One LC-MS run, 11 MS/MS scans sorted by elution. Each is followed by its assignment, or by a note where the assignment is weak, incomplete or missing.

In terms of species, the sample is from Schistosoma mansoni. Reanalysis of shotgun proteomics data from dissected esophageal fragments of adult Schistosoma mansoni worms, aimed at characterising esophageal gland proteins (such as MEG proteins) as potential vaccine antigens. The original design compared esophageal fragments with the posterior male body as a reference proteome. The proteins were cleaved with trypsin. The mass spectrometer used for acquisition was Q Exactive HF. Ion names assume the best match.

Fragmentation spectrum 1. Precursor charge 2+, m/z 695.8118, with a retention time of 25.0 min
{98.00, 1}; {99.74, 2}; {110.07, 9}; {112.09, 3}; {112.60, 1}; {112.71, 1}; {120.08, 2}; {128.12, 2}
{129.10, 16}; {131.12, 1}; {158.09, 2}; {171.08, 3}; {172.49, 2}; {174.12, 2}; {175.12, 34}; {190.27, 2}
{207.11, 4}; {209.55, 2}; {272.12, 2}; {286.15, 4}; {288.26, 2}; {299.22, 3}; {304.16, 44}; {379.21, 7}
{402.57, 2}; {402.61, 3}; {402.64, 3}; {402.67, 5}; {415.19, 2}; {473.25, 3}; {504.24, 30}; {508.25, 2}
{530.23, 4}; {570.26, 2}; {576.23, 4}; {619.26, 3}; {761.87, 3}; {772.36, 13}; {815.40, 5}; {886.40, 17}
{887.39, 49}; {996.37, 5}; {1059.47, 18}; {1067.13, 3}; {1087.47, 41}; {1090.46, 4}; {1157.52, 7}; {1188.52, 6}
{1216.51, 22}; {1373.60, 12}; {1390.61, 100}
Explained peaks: y1 +R (175.12), y2 +E (304.16), y4 +AE (504.24), y5 +D (619.26), b3 +IQH (379.21), b4 +E[Cation:Na] (530.23), b6 +IE (772.36), b7 +D (887.39), b9 +AE (1087.47), b10 +E (1216.51), y1-NH3 (158.09), y2-H2O (286.15), y3-H2O (415.19), a9 (1059.47), a10 (1188.52), prec (1390.61), immonium H (110.07), immonium R-NH3 (112.09)
Sequences that fit:
1) IQHEIEDAEER and a sodium ion in place of a proton (+21.982 Da), position not fixed by the fragments (prob. 90%)

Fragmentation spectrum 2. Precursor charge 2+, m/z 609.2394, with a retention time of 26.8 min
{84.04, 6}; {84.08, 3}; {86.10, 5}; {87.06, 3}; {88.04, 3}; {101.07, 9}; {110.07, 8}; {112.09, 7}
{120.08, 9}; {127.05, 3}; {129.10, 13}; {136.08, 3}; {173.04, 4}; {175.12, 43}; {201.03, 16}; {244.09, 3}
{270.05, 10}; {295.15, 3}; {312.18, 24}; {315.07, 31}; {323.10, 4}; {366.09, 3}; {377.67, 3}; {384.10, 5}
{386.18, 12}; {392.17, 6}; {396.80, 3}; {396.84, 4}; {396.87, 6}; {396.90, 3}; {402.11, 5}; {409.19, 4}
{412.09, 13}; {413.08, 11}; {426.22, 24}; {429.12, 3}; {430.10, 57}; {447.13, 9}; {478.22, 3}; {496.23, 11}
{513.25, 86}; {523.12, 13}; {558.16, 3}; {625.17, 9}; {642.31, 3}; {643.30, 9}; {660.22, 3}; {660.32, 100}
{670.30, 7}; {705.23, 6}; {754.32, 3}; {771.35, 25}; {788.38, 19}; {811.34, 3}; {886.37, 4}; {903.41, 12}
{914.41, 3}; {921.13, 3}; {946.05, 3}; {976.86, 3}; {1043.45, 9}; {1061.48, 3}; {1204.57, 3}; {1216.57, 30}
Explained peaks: y1 +R (175.12), y2 +H (312.18), y3 +N (426.22), y4 +S (513.25), y5 +F (660.32), y6 +Q (788.38), y7 +D (903.41), b2 +C[Pyro-carbamidomethyl]G (201.03), b3 +N (315.07), b4 +D (430.10), b5 +Q (558.16), b6 +F (705.23), y2-NH3 (295.15), y3-NH3 (409.19), y4-NH3 (496.23), y5-H2O (642.31), y5-NH3 (643.30), y6-NH3 (771.35), y6-NH3++ (386.18), y7-NH3 (886.37), b4-H2O (412.09), b4-NH3 (413.08), a2 (173.04), a4 (402.11), int DQ (244.09), immonium Q-NH3 (84.04), immonium N (87.06), immonium D (88.04), immonium Q (101.07), immonium H (110.07), immonium R-NH3 (112.09), immonium F (120.08)
Sequences that fit:
1) C[Pyro-carbamidomethyl]GNDQFSNHR (prob. 75%)

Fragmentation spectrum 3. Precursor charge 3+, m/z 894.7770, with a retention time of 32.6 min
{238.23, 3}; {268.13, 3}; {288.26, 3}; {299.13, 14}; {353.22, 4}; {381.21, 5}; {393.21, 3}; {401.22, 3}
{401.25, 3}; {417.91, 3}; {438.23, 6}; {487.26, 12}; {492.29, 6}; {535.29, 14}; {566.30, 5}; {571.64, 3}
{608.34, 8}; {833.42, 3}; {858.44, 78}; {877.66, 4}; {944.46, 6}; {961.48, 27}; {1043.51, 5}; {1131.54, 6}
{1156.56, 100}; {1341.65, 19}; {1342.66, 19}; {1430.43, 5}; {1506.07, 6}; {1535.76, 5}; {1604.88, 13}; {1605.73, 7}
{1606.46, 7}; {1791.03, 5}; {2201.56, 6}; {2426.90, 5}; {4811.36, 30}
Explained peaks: y9 (858.44), y11 +GQ (1043.51), y12 +P[Oxidation] (1156.56), b3 +GPP[Oxidation] (268.13), b6 +GPI (535.29), b10 (833.42), b11 +Q (961.48), b13 +P[Oxidation]G (1131.54), int GQP[Oxidation] (299.13), int P[Oxidation]GPI (381.21), int P[Oxidation]GPIG (438.23), int P[Oxidation]GPIGQ (566.30)
Sequences that fit:
1) GPP[Oxidation]GPIGPSGQP[Oxidation]GPIGQP[Oxidation]GQP[Oxidation]GGKGP[Oxidation]TGR (prob. 35%)

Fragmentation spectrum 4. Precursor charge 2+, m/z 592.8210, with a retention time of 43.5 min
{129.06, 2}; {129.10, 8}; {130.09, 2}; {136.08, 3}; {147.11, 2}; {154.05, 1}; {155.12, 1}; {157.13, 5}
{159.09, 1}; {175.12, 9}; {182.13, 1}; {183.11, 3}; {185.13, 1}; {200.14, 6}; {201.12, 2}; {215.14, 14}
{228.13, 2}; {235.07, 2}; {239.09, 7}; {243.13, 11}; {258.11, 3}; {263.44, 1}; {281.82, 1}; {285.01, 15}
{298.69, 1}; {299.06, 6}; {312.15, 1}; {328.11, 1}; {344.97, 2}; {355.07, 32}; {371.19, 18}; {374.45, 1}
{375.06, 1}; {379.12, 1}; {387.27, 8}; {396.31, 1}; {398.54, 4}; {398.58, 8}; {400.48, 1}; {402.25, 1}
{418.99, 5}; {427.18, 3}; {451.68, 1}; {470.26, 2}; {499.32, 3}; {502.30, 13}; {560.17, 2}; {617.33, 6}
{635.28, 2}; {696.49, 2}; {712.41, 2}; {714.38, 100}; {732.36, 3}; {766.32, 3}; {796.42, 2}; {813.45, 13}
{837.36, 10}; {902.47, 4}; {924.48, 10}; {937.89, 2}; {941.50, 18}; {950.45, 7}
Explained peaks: y1 +R (175.12), y3 +VI (387.27), y4 +D (502.30), y6 +PD (714.38), y7 +V (813.45), y8 +Q (941.50), b2 +LE (243.13), b3 +Q (371.19), b4 +V (470.26), y7-NH3 (796.42), y8-NH3 (924.48), a2 (215.14), int QV-CO (200.14), int QV (228.13), int EQ (258.11), int VPD (312.15), int PDD (328.11), int VPDD (427.18)
Sequences that fit:
1) LEQVPDDVIR with an M+1 precursor (prob. 99%)

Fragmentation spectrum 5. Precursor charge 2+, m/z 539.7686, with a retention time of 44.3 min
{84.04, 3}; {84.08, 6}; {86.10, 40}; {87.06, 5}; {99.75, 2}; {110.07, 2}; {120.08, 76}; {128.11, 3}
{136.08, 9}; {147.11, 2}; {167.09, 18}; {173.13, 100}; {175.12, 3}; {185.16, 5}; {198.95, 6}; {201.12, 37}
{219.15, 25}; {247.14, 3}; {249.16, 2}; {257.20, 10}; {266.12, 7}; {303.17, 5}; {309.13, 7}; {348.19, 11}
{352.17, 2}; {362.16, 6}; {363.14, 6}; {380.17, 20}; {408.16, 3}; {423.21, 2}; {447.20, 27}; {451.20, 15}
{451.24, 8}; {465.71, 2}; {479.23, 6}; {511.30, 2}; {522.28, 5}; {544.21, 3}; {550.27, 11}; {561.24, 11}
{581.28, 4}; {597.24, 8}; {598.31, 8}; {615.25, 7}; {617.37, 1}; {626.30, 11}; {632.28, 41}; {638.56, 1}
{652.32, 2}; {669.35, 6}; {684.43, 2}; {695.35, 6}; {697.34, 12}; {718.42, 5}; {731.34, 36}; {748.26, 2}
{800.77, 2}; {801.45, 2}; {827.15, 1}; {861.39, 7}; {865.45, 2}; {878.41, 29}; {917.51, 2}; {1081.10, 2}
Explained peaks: y3 +H[Carbamidomethyl]AY (447.20), y4 +N (561.24), y5 +A (632.28), y6 +V (731.34), y7 +F (878.41), b2 +SL (201.12), b3 +F (348.19), y4-NH3 (544.21), y5-NH3 (615.25), y7-NH3 (861.39), a2 (173.13), int FV-CO (219.15), int FV (247.14), int H[Carbamidomethyl]A (266.12), int NH[Carbamidomethyl] (309.13), int ANH[Carbamidomethyl] (380.17), int ANH[Carbamidomethyl]A (451.20), int VANH[Carbamidomethyl] (479.23), immonium L/I (86.10), immonium N (87.06), immonium H (110.07), immonium F (120.08), immonium Y (136.08)
Sequences that fit:
1) SLFVANH[Carbamidomethyl]AY (prob. 70%)

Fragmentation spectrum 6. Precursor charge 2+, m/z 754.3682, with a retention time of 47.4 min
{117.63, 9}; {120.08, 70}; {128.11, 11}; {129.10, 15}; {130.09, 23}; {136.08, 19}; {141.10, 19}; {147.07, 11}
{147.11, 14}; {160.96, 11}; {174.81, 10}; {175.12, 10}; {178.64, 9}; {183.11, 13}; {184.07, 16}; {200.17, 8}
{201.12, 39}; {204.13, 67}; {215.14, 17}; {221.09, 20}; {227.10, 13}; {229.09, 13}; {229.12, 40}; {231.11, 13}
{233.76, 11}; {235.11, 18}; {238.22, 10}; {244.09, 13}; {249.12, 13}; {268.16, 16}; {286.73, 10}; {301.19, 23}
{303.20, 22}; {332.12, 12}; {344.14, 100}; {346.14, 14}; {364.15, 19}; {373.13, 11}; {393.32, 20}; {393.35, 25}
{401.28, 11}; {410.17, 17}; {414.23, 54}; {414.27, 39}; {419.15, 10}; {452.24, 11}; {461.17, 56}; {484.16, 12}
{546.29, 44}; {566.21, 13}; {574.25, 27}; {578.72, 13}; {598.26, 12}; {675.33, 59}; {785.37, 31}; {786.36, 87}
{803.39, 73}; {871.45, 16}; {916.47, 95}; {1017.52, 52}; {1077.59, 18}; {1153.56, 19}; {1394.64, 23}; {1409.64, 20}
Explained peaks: no ion series assigned
Sequences that fit: not identified

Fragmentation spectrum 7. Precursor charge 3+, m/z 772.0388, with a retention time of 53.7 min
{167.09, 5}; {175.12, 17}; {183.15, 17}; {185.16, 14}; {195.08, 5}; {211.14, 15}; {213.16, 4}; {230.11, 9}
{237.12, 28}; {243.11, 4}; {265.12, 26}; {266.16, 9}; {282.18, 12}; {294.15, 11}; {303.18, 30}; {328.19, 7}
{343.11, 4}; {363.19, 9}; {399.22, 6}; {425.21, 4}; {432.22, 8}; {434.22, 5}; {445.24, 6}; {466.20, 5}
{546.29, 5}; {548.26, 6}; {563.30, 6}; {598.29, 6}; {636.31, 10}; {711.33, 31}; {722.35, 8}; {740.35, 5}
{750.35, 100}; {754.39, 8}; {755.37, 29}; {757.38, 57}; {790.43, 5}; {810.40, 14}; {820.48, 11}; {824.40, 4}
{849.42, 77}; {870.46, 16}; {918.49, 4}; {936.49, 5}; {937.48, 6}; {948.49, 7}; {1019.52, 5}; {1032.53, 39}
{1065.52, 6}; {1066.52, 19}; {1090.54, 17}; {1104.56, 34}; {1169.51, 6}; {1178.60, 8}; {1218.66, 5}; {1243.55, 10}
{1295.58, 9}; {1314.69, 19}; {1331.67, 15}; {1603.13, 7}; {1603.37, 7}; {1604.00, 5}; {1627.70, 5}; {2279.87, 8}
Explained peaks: y3 +TDK (363.19), y4 +A (434.22), y5 +N (548.26), y6 +Y (711.33), y7 +V (810.40), y13 (1295.58), b2 +[Carbamidomethyl]-HV (294.15), b4 +GD (466.20), b6 +LG (636.31), b7 +N (750.35), b8 +V (849.42), b8++ (425.21), b9 +V (948.49), b10 +A (1019.52), y8-H2O++ (432.22), a1 (167.09), a2 (266.16), a7 (722.35), int GNA (243.11)
Sequences that fit:
1) [Carbamidomethyl]-HVGDLGNVVAGADGNAVYNATDK (prob. 45%)
2) H[Carbamidomethyl]VGDLGNVVAGADGNAVYNATDK (prob. 30%)

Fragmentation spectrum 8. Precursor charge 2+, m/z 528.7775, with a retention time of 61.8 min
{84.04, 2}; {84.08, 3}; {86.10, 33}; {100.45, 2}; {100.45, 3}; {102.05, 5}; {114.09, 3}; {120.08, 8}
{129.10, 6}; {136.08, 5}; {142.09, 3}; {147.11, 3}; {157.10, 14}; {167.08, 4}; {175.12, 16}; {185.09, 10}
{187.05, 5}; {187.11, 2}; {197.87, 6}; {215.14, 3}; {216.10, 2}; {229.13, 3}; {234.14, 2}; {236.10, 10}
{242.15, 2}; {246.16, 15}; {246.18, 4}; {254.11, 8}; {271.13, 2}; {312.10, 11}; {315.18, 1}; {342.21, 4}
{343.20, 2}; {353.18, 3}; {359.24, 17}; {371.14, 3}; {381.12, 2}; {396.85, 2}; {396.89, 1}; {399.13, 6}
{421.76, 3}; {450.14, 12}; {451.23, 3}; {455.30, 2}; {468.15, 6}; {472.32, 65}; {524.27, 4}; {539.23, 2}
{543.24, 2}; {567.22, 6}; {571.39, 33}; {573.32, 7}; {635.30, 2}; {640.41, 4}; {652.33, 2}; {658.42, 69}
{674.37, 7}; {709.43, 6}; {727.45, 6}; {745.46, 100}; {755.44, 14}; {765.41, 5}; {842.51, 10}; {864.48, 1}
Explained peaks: y1 +R (175.12), y2 +A (246.16), y3 +L (359.24), y4 +L (472.32), y5 +V (571.39), y6 +S (658.42), y7 +S (745.46), y8 +P (842.51), y8++ (421.76), b3 +C[Pyro-carbamidomethyl]AP (312.10), b4 +S (399.13), y2-NH3 (229.13), y3-NH3 (342.21), y4-NH3 (455.30), y6-H2O (640.41), y7-H2O (727.45), b4-H2O (381.12), b5-H2O (468.15), b6-H2O (567.22), a2 (187.05), a4 (371.14), int PS-CO (157.10), int PS-H2O (167.08), int PS (185.09), int SV (187.11), immonium L/I (86.10)
Sequences that fit:
1) C[Pyro-carbamidomethyl]APSSVLLAR (prob. 75%)

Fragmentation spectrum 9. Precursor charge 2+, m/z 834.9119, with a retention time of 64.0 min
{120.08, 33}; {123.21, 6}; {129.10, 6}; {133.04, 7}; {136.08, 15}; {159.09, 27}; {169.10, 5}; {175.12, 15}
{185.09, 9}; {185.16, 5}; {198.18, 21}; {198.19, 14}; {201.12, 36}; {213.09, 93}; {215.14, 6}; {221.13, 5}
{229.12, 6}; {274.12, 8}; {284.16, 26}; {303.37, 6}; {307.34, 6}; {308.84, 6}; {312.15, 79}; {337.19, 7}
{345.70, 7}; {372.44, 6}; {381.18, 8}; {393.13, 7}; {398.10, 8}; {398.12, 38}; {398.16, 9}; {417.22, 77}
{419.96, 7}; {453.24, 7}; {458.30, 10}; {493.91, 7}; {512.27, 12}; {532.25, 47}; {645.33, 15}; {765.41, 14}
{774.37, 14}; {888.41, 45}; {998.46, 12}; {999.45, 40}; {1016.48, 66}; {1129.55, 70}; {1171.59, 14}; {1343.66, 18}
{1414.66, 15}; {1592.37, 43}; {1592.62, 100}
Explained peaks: y1 +R (175.12), y3 +NQ (417.22), y4 +N[Deamidated] (532.25), y5 +L (645.33), y6 +E (774.37), y7 +N (888.41), y8 +Q (1016.48), y9 +I (1129.55), y11 +DV (1343.66), b2 +DL (229.12), y8-H2O (998.46), y8-NH3 (999.45), a2 (201.12), int PDV (312.15)
Sequences that fit:
1) DLPDVIQNELN[Deamidated]NQR (prob. 98%)

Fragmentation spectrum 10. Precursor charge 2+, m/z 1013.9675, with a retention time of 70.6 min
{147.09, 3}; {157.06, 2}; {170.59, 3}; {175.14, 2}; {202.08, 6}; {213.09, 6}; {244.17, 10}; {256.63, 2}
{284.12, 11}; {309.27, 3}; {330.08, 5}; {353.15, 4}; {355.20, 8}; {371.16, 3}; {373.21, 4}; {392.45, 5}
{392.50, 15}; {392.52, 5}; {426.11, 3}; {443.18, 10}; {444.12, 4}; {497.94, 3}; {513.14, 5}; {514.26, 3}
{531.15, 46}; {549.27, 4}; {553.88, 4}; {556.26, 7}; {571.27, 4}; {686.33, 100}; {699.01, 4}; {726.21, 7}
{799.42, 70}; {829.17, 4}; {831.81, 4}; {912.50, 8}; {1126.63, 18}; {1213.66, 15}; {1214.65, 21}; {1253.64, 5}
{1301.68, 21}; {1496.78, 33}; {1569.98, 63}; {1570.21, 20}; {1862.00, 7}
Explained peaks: y2 +PK (244.17), y3 +E (373.21), y6 +PTD (686.33), y7 +L (799.42), y8 +I (912.50), y10 +IT (1126.63), y11 +S (1213.66), y14 +PDA (1496.78), b3 +C[Pyro-carbamidomethyl]DA (330.08), b4 +N (444.12), b5 +S (531.15), y3-H2O (355.20), y5-H2O (571.27), b4-H2O (426.11), b5-H2O (513.14), b7-NH3 (726.21), int NS (202.08), int PD (213.09), int PDA (284.12), int SPDA (371.16), int PTDE (443.18)
Sequences that fit:
1) C[Pyro-carbamidomethyl]DANSPDASITILPTDEPK (prob. 70%)

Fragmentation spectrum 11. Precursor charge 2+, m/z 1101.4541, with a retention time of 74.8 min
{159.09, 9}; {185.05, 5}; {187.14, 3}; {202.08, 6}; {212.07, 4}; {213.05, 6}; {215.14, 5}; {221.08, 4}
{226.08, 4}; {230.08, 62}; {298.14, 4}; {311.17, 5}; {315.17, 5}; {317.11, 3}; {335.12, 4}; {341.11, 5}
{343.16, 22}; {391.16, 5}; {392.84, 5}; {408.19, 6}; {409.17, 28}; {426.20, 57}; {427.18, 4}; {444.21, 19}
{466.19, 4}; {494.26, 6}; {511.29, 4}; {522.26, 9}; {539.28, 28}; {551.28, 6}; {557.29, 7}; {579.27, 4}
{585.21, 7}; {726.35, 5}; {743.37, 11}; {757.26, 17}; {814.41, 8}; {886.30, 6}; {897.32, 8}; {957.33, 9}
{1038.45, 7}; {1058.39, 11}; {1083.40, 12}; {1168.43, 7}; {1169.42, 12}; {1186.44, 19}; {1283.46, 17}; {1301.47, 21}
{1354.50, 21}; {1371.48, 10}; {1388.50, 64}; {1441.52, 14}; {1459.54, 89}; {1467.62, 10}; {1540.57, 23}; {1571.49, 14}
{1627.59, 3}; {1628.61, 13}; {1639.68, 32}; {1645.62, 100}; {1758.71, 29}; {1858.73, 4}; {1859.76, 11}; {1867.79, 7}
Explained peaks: y2 +DS (221.08), y3 +N (335.12), y5 +VE[Cation:Na] (585.21), y7 +GD (757.26), y8 +E (886.30), y9 +A (957.33), y10 +T (1058.39), y11 +Q (1186.44), y12 +D (1301.47), y13 +S (1388.50), y14 +A (1459.54), y15 +W (1645.62), y16 +L (1758.71), y17 +T (1859.76), b2 +DN (230.08), b3 +L (343.16), b4 +T (444.21), b5 +L (557.29), b6 +W (743.37), b7 +A (814.41), b17 (1867.79), y3-H2O (317.11), y11-H2O (1168.43), y11-NH3 (1169.42), y12-H2O (1283.46), y13-NH3 (1371.48), y14-H2O (1441.52), y15-H2O (1627.59), b2-H2O (212.07), b2-NH3 (213.05), b4-H2O (426.20), b4-NH3 (427.18), b5-H2O (539.28), b6-NH3 (726.35), a2 (202.08), a3 (315.17), int LT-CO (187.14), int LT (215.14), immonium W (159.09)
Sequences that fit:
1) DNLTLWASDQTAEGDVENDS plus a sodium ion in place of a proton (+21.982 Da), site not determined (prob. 90%)